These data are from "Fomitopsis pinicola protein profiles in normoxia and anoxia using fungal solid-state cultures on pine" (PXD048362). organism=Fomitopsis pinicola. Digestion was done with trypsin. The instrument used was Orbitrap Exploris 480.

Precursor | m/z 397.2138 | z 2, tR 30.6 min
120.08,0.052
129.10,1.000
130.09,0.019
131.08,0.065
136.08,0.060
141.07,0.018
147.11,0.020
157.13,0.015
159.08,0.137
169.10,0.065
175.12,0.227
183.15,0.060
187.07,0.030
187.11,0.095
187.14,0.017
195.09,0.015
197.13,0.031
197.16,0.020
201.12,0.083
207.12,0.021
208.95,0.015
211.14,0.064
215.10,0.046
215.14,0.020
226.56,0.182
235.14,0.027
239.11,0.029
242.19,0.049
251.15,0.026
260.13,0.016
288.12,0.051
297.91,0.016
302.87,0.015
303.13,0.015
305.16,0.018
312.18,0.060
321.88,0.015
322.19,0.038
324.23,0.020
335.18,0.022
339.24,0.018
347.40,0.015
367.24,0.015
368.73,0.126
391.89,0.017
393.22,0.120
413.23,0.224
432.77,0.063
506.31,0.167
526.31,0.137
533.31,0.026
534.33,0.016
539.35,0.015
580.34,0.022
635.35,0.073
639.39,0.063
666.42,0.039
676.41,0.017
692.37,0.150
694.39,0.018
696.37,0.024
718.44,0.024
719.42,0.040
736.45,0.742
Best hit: TGELAFR
Est. probability: 99%
PTMs: none | Chemical formula: C35H56N10O11 | Theoretical neutral mass: 792.4130 Da | Precursor mass error: +0.1 ppm | Matched intensity: 23% | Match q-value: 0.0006 | Precursor neutral mass: 792.413 Da
Annotation:
120.08,0.052 [immonium F]
129.10,1.000 [?]
130.09,0.019 [?]
131.08,0.065 [a2]
136.08,0.060 [?]
141.07,0.018 [b2-H2O]
147.11,0.020 [?]
157.13,0.015 [?]
159.08,0.137 [b2]
169.10,0.065 [?]
175.12,0.227 [y1]
183.15,0.060 [?]
187.07,0.030 [?]
187.11,0.095 [?]
187.14,0.017 [?]
195.09,0.015 [?]
197.13,0.031 [?]
197.16,0.020 [?]
201.12,0.083 [?]
207.12,0.021 [?]
208.95,0.015 [?]
211.14,0.064 [?]
215.10,0.046 [?]
215.14,0.020 [?]
226.56,0.182 [?]
235.14,0.027 [?]
239.11,0.029 [?]
242.19,0.049 [?]
251.15,0.026 [?]
260.13,0.016 [a3]
288.12,0.051 [b3]
297.91,0.016 [?]
302.87,0.015 [?]
303.13,0.015 [?]
305.16,0.018 [y2-NH3]
312.18,0.060 [?]
321.88,0.015 [?]
322.19,0.038 [y2]
324.23,0.020 [?]
335.18,0.022 [?]
339.24,0.018 [?]
347.40,0.015 [?]
367.24,0.015 [?]
368.73,0.126 [?]
391.89,0.017 [?]
393.22,0.120 [y3]
413.23,0.224 [?]
432.77,0.063 [?]
506.31,0.167 [y4]
526.31,0.137 [?]
533.31,0.026 [?]
534.33,0.016 [?]
539.35,0.015 [?]
580.34,0.022 [?]
635.35,0.073 [y5]
639.39,0.063 [?]
666.42,0.039 [?]
676.41,0.017 [?]
692.37,0.150 [y6]
694.39,0.018 [?]
696.37,0.024 [?]
718.44,0.024 [?]
719.42,0.040 [?]
736.45,0.742 [?]
Likely also present: VDLKPLITHR [z=3] - 215.10 b2 | 312.18 y2 | 413.23 y3 | 526.31 y4 | 666.42 b6 | 736.45 y6